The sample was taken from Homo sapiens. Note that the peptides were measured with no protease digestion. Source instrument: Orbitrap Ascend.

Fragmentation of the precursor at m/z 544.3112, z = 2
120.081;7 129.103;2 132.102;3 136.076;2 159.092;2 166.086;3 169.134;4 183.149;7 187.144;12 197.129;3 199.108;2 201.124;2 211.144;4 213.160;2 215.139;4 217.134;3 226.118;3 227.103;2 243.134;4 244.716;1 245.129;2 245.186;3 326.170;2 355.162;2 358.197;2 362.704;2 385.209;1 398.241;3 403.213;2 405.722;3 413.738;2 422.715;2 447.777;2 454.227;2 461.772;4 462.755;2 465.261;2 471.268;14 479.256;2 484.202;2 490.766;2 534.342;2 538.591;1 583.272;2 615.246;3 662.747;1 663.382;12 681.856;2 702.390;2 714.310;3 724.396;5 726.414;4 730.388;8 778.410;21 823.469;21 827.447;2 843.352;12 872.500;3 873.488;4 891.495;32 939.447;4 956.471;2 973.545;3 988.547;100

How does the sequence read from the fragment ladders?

The precursor has m/z 544.3112 and charge 2+, which gives a neutral mass of 1086.608 Da.

y series | from C-terminus | start H2O + H+ (19.018):
y1 166.086: +147.068 = F
y? 534.342: +368.256 = an open gap
y? 663.382: +129.040 = E
y? 778.410: +115.028 = D
y? 891.495: +113.085 = L/I
y? 988.547: +97.052 = P
From the last y ion to the intact peptide (MH+): 99.07 = V

b series, reading in from the N-terminus, initial value a proton (1.007):
b2 197.129: +196.122 = a gap consistent with P + V
b? 823.469: +626.340 = an open gap
Last b -> MH+ - H2O (whole peptide): 246.14 = a gap consistent with F + V

Joining the ladders at b 823.469 and y 534.342: 269.19 = a gap consistent with L/I + R
Joining the ladders at b 823.469 and y 166.086: 99.07 = V

What the steps support is VPLDE{269.19}VF; they leave the rest open. Read L as L or I.

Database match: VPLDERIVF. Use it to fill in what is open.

RI accounts for the 269.19 gap (calc. 269.185).
The peptide's calculated mass is 1086.607 Da.

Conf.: 99%
Annotated peaks: 166.086 y1 | 534.342 y4 | 663.382 y5 | 778.410 y6 | 891.495 y7 | 988.547 y8 | 197.129 b2 | 823.469 b7 | 461.772 b8²⁺ | 873.488 y7-H2O | 169.134 a2 | 183.149 internal-PL-CO | 211.144 internal-PL | 213.160 internal-IV | 326.170 internal-PLD | 724.396 internal-PLDERI | 120.081 F immonium